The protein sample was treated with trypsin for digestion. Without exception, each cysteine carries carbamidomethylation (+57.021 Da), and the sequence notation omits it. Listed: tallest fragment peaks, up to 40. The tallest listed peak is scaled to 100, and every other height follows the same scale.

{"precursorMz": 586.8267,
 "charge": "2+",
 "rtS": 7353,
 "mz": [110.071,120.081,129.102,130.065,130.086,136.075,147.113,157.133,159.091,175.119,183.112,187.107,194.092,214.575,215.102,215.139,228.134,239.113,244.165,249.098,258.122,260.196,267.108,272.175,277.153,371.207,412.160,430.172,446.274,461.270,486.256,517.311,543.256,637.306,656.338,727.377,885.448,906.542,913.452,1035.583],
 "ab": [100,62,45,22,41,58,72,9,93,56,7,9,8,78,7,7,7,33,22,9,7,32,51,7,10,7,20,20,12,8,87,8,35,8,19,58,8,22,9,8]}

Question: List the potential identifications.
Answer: HEYLIAWIK (near certain, 99%)

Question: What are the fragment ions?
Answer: imm(H) (110.071), y1-H2O (129.102), y1-NH3 (130.086), imm(Y) (136.075), y1 (147.113), imm(W) (159.091), a2 (239.113), b2-H2O (249.098), AW internal (258.122), y2 (260.196), b2 (267.108), YL internal (277.153), IAW internal (371.207), b3-H2O (412.160), b3 (430.172), y3 (446.274), y4 (517.311), b4 (543.256), b5 (656.338), b6 (727.377), y7 (906.542), b7 (913.452), y8 (1035.583)

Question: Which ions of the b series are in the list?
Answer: b2, b3, b4, b5, b6 and b7.

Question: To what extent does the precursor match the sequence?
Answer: We calculate m/z 586.8268, so the error is -0.1 ppm.

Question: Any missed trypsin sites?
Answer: Zero.

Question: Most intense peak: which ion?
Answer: The peak at m/z 110.071 is assigned to imm(H), which represents the immonium ion of histidine.